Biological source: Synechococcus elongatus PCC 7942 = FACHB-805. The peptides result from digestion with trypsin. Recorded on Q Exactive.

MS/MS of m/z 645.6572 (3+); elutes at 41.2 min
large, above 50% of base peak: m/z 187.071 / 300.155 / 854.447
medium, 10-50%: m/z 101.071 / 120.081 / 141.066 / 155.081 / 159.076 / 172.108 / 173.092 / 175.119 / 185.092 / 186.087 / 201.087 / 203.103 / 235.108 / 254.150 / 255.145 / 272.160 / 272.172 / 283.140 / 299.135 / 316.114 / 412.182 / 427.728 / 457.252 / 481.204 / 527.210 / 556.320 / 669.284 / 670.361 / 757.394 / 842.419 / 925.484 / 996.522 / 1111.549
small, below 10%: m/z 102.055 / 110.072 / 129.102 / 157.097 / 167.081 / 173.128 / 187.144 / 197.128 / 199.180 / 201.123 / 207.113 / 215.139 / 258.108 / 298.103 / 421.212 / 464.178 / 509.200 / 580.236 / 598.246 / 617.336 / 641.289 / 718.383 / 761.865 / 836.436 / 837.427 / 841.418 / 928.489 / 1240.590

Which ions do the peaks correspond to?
{"175.12": "y1 +R", "272.17": "y2 +P", "457.25": "y4 +GQ", "556.32": "y5 +V", "670.36": "y6 +N", "757.39": "y7 +S", "854.45": "y8 +P", "427.73": "y8^2", "925.48": "y9 +A", "996.52": "y10 +A", "1111.55": "y11 +D", "1240.59": "y12 +E", "761.87": "y15^2 +PGQ", "187.07": "b2 +GE", "300.16": "b3 +I", "255.15": "y2-NH3", "836.44": "y8-H2O", "837.43": "y8-NH3", "159.08": "a2", "272.16": "a3", "129.10": "int. VG-CO", "155.08": "int. PG", "157.10": "int. VG", "167.08": "int. PS-H2O", "185.09": "int. PS", "186.09": "int. GQ", "258.11": "int. QE", "283.14": "int. PGQ", "298.10": "int. EDA-H2O", "299.14": "int. PSN", "316.11": "int. EDA", "412.18": "int. PGQE", "527.21": "int. PGQED", "598.25": "int. PGQEDA", "101.07": "Imm-Q", "102.06": "Imm-E"}

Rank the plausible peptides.
  GEIIPGQEDAAPSNVGQPR | 99%

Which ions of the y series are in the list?
y1, y2, y4, y5, y6, y7, y8, y9, y10, y11, y12 and y15.

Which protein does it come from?
Small ribosomal subunit protein uS3 (rpsC, Q31L13), residues 208 to 226.

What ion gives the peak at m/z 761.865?
mz=761.865; ion=y15^2; description=the last 15 residues (PGQEDAAPSNVGQPR), charge 2+

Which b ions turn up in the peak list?
b2 and b3.